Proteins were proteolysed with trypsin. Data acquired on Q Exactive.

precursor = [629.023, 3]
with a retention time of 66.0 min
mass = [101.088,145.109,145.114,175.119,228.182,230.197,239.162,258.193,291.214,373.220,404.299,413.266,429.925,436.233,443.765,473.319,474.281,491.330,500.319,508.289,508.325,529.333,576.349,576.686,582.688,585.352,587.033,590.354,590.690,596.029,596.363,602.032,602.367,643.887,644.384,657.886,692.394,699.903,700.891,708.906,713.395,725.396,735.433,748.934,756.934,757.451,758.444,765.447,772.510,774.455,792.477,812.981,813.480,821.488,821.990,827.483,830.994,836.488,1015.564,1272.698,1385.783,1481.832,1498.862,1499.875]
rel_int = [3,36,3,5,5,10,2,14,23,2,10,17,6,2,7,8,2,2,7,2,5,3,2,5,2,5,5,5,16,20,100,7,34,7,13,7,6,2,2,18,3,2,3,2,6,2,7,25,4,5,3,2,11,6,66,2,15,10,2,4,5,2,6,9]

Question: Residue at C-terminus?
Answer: K, that is, lysine.

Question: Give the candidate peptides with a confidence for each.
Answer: [+144.1021]-LIEK[+144.1021]ERQES[+79.9663]LK[+144.1021]
Probability: 0.99
Other possibilities: nothing close

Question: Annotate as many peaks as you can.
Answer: parent-H3PO4^3 = 596.363 | tag ion = 145.109 | y4-H3PO4 = 602.367 | y10-H3PO4^2 = 765.447 | y1 = 291.214 | y9-H3PO4^2 = 708.906 | b1 = 258.193 | y8-H3PO4^2 = 644.384 | a1 = 230.197 | y2 = 404.299 | y3-H3PO4 = 473.319 | b8^2 = 657.886 | y6-H3PO4^2 = 443.765 | b3 = 500.319 | b9-H3PO4^2 = 692.394 | b4 = 772.510 | b6^2 = 529.333 | b10-H3PO4^2 = 748.934 | y7-H3PO4 = 1015.564 | y7-H3PO4^2 = 508.289

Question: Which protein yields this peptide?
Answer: Nestin (Nes, Q6P5H2), residues 720 to 730.

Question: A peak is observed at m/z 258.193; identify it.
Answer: It is b1 at m/z 258.193: the first residue (L), charge 1+.

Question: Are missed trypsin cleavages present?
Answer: Cleavage did not occur after K4 and R6; the total is 2.